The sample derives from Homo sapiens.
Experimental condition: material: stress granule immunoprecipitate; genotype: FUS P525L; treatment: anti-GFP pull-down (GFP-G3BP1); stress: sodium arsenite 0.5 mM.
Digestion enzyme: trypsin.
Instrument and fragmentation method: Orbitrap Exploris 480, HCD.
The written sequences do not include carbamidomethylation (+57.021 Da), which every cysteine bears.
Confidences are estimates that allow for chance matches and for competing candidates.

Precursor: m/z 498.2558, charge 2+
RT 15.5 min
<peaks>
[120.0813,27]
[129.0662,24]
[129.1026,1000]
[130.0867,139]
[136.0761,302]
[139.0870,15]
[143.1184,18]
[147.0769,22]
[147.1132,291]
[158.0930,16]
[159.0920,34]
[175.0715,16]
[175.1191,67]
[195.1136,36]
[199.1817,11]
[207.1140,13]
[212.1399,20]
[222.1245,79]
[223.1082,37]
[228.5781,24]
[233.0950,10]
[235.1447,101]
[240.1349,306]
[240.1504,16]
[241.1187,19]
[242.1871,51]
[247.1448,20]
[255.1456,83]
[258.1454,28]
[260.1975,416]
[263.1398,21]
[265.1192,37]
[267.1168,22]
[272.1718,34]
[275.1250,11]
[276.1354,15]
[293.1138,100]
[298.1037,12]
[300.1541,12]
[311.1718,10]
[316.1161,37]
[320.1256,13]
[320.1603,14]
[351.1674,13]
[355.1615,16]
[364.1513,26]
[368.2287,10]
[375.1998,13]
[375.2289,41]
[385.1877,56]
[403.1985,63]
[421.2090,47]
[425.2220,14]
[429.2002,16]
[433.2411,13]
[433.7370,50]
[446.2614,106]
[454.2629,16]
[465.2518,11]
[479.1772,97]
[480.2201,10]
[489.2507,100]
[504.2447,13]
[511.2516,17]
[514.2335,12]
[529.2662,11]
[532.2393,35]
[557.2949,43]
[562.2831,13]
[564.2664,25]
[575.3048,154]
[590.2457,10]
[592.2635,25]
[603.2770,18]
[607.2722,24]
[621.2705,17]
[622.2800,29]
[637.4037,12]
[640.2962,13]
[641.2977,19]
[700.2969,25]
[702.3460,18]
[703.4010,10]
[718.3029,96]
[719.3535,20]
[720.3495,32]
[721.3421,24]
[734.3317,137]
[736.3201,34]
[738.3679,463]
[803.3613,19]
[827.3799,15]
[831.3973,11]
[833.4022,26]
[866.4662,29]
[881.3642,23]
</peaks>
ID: EKYEADLK
ID confidence: near certain, 99%
Mods: none; Elemental formula: C44H70N10O16; Theoretical neutral mass: 994.4971 Da; Intensity explained: 73%; Bond coverage: 7 of 7; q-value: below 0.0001; Protein match: CCR4-NOT transcription complex subunit 3 (CNOT3, O75175); Protein positions: 42-49; Stretches of unproven order: none
Interpreted peaks: 147.1132 -> y1+, 260.1975 -> y2+, 375.2289 -> y3+, 446.2614 -> y4+, 575.3048 -> y5+, 738.3679 -> y6+, 866.4662 -> y7+, 433.7370 -> y7++, 258.1454 -> b2+, 421.2090 -> b3+, 736.3201 -> b6+, 129.1026 -> y1-H2O+, 130.0867 -> y1-NH3+, 242.1871 -> y2-H2O+, 557.2949 -> y5-H2O+, 721.3421 -> y6-NH3+, 425.2220 -> y7-NH3++, 240.1349 -> b2-H2O+, 241.1187 -> b2-NH3+, 403.1985 -> b3-H2O+, 532.2393 -> b4-H2O+, 267.1168 -> b4-NH3++, 603.2770 -> b5-H2O+, 718.3029 -> b6-H2O+, 831.3973 -> b7-H2O+, 489.2507 -> precursor-H2O++, 265.1192 -> int. YE-CO, 293.1138 -> int. YE, 298.1037 -> int. EAD-H2O, 300.1541 -> int. ADL, 316.1161 -> int. EAD, 364.1513 -> int. YEA, 429.2002 -> int. EADL, 479.1772 -> int. YEAD, 136.0761 -> Imm-Y